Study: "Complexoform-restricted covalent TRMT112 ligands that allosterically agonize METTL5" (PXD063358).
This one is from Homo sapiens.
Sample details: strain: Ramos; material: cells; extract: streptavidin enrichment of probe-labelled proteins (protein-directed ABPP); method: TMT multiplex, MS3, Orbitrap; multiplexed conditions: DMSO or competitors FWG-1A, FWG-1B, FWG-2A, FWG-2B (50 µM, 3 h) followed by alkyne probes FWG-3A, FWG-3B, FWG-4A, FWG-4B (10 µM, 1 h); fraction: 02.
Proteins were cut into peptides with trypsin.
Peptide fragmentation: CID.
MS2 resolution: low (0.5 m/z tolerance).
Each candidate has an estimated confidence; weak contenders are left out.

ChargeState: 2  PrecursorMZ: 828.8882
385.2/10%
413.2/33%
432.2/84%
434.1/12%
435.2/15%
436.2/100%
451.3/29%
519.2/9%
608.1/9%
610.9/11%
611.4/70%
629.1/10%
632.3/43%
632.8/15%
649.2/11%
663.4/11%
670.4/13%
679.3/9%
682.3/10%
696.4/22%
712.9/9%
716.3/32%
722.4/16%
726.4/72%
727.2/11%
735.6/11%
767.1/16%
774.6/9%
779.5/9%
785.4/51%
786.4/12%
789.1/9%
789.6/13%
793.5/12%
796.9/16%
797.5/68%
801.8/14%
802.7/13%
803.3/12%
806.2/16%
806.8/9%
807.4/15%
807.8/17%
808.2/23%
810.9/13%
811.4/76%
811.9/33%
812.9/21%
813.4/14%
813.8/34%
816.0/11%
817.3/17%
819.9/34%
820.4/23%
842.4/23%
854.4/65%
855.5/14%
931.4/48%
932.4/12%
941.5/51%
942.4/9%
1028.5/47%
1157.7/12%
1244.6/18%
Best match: (+42.01)-AADISESSGADC(+57.02)K(+304.21)
P(correct): 0.99
Modifications: acetylation on the N-terminus, carbamidomethylation on C12 and a TMTpro tag on K13; Calculated monoisotopic mass: 1655.7633 Da; Error: -0.9 ppm; Explained intensity: 46%; Measured neutral mass: 1655.762 Da; Residues whose order the peaks leave open: A1-I4
Fragment assignments: 385.2 a4, 413.2 b4, 451.3 y1, 611.4 y2, 716.3 b7, 726.4 y3, 785.4 b8-H2O, 786.4 b8-H2O iso1, 797.5 y4, 803.3 b8, 819.9 precursor-H2O++, 842.4 b9-H2O, 854.4 y5, 855.5 y5 iso1, 931.4 b10, 932.4 b10 iso1, 941.5 y6, 942.4 y6 iso1, 1028.5 y7, 1157.7 y8, 1244.6 y9